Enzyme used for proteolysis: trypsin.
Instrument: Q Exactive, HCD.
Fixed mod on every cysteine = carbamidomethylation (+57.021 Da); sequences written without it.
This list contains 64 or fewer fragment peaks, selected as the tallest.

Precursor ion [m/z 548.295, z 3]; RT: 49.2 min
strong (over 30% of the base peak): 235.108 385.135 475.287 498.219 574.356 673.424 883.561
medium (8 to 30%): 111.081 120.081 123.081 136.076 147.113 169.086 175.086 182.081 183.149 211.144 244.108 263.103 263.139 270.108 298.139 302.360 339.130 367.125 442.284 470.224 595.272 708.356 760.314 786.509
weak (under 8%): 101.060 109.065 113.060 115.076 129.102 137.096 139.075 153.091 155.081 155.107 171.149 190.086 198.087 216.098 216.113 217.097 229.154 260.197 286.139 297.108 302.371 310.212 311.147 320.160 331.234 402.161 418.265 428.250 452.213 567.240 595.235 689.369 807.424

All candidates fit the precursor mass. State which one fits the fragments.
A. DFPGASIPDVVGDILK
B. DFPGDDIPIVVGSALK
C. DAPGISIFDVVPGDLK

B (DFPGDDIPIVVGSALK). Matches (b and y ions) = 3 for A, 12 for B and 2 for C.

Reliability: almost certain
Peak labels: F immonium at 120.081 | y1-H2O at 129.102 | y1 at 147.113 | int(PG) at 155.081 | int(IP-CO) at 183.149 | int(GSA-H2O) at 198.087 | int(IP) at 211.144 | int(GSA) at 216.098 | a2 at 235.108 | y2 at 260.197 | b2 at 263.103 | int(PGD) at 270.108 | int(PIV) at 310.212 | y3 at 331.234 | int(PGDD) at 385.135 | y4 at 418.265 | y9(2+) at 442.284 | y5 at 475.287 | int(PGDDI) at 498.219 | y6 at 574.356 | int(PGDDIP) at 595.272 | y7 at 673.424 | b7 at 760.314 | y8 at 786.509 | y9 at 883.561